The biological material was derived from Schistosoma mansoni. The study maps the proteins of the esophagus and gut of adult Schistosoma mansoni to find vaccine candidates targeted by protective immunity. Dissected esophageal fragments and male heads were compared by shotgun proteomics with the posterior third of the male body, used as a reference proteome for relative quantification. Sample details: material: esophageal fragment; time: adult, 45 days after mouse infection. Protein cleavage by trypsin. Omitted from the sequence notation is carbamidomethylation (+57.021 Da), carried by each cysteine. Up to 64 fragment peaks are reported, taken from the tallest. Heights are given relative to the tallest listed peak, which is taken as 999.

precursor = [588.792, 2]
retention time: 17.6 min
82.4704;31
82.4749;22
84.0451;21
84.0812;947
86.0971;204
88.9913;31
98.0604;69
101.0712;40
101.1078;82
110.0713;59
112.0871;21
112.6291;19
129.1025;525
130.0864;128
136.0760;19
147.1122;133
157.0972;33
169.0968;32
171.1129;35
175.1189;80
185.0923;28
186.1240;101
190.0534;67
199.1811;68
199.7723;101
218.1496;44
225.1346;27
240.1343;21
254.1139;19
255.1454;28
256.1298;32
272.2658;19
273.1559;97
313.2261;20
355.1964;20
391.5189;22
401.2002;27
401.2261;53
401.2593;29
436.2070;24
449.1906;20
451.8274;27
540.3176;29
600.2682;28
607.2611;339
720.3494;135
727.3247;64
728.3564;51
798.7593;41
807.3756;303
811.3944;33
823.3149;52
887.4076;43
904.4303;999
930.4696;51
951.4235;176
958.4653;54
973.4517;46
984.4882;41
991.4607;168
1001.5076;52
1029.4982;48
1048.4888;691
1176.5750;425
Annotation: 84.0812 [K-NH3 immonium]; 86.0971 [L/I immonium]; 101.1078 [a1]; 112.0871 [R-NH3 immonium]; 157.0972 [internal SP-CO]; 169.0968 [b2-NH3]; 171.1129 [internal LG]; 175.1189 [y1]; 185.0923 [internal SP]; 186.1240 [b2]; 255.1454 [b3-H2O]; 256.1298 [b3-NH3]; 273.1559 [b3]; 355.1964 [internal PSLG]; 449.1906 [y3]; 607.2611 [y5]; 720.3494 [y6]; 807.3756 [y7]; 887.4076 [y8-NH3]; 904.4303 [y8]; 973.4517 [y9-H2O]; 991.4607 [y9]; 1048.4888 [y10]; 1176.5750 [parent]
Hits:
1) KGSPSLGTNCR	0.99
Molecular formula: C46H81N17O17S | Monoisotopic mass: 1175.5717 Da | Explained intensity: 67% | Bonds covered: 8 of 10 | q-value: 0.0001 | Stretches of unproven order: G7-T8, N9-C10